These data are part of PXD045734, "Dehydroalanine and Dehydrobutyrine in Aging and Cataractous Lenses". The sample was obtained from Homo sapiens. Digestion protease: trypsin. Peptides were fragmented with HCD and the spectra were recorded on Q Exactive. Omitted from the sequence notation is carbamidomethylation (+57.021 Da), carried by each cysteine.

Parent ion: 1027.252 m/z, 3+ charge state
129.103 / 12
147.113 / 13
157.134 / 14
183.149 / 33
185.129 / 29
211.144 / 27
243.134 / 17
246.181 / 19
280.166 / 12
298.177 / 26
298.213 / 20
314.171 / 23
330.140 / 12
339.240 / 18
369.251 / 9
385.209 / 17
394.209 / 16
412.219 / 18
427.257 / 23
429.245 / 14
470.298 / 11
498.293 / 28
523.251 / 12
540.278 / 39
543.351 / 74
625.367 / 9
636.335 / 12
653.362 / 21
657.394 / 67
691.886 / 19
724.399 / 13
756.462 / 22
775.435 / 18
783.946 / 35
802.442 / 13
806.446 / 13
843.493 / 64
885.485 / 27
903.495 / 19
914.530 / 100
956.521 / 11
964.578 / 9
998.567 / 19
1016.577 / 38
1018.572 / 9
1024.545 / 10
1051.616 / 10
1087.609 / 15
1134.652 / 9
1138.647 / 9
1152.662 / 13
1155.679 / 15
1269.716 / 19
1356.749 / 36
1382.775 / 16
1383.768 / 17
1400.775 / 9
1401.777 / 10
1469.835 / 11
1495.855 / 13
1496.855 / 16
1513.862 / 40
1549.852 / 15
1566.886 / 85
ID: ALLEAPLKQSTFTLPLSNQLASVNPSLVK, 99%
Monoisotopic mass: 3078.7329 Da | Cleavages seen: 20 of 28 | Source protein: Latent-transforming growth factor beta-binding protein 2 (LTBP2, Q14767) | Protein's organism: Homo sapiens | Order not shown by the fragments: A1-L2, P6-Q9, F12-T13, Q19-L20, P25-L27
Fragment ions:
mz,ion
914.530,y9
1566.886,y15
543.351,y5
657.394,y6
843.493,y8
1513.862,b14
540.278,int PLSNQ
1356.749,y13
783.946,y15^2+
183.149,int PL-CO
185.129,b2
498.293,b5
211.144,int PL
298.177,int PLS
314.171,int LEA
427.257,b4
756.462,y7
653.362,int PLSNQL
298.213,b3
1269.716,y12
246.181,y2
691.886,b13-H2O^2+
412.219,int PLSN
775.435,y15-NH3^2+
339.240,int PLK
1383.768,b13-H2O isotope
243.134,int LE
1382.775,b13-H2O
1496.855,b14-H2O isotope
1155.679,y11
1549.852,y15-NH3
157.134,a2
1152.662,b11
1495.855,b14-H2O
147.113,y1
330.140,int SNQ
280.166,int PLS-H2O
129.103,y1-H2O
470.298,a5
1469.835,y14
1051.616,b10
1401.777,b13 isotope
964.578,b9
1400.775,b13
1138.647,y11-NH3
1134.652,b11-H2O